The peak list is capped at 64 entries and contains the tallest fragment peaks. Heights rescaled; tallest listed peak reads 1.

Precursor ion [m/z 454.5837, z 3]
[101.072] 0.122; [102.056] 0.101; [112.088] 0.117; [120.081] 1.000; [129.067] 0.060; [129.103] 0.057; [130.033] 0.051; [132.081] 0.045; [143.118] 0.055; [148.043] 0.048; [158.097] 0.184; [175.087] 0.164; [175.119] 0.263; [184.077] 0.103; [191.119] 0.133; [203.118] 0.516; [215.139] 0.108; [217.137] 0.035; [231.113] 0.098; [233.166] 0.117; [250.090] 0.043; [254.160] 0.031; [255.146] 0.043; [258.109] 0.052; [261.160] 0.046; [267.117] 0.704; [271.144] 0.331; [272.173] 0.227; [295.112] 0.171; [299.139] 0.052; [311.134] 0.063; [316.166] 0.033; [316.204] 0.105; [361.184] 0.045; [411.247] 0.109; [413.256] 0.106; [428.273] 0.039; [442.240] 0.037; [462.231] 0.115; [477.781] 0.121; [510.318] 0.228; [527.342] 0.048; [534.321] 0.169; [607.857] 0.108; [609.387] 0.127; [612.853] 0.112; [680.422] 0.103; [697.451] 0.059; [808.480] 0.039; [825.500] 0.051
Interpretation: M[+15.9949]FLEQAVVRPR
Est. probability: 99%
Elemental formula: C60H100N18O16S
Explained intensity: 64%
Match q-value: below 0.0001
Observed mass: 1360.729 Da
Residues whose order the peaks leave open: A6-V7
Ions assigned: 101.07 (immonium Q), 102.06 (immonium E), 112.09 (immonium R-NH3), 120.08 (immonium F), 175.12 (y1), 231.11 (b2-CH4SO), 233.17 (internal FL-CO), 254.16 (y2-H2O), 255.15 (y2-NH3), 258.11 (internal EQ), 261.16 (internal FL), 267.12 (a2), 272.17 (y2), 295.11 (b2), 411.25 (y3-NH3), 413.26 (y7^2+), 428.27 (y3), 477.78 (y8^2+), 510.32 (y4-NH3), 527.34 (y4), 534.32 (y9^2+), 607.86 (y10^2+), 609.39 (y5-NH3), 680.42 (y6-NH3), 697.45 (y6), 808.48 (y7-NH3), 825.50 (y7)

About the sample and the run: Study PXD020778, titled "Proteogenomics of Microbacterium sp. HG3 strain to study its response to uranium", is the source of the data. Biological source: Microbacterium sp. Sample details: strain: HG3. Proteolytic enzyme: trypsin. Spectrometer: Q Exactive HF.